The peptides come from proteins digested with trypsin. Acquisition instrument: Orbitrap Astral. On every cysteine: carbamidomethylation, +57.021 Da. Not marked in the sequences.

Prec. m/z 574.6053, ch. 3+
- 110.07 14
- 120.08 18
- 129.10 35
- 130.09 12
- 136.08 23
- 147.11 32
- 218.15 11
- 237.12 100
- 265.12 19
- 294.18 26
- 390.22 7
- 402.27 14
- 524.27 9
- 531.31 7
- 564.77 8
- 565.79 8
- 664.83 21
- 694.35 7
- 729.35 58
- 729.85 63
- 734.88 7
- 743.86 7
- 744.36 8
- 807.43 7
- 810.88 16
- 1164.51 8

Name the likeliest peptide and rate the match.
1. TYESIGFREDTEFK, 0.99

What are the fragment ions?
147.11 → y1
294.18 → y2
524.27 → y4
564.77 → y9^2
664.83 → y11^2
729.35 → y12^2
810.88 → y13^2
265.12 → b2
129.10 → y1-18
130.09 → y1-17
237.12 → a2
120.08 → Imm-F
136.08 → Imm-Y
729.85 → y12^2 iso1

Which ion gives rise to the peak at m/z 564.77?
At m/z 564.77: y9^2, corresponding to the last 9 residues (GFREDTEFK), charge 2+.

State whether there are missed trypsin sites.
1 skipped, after R8.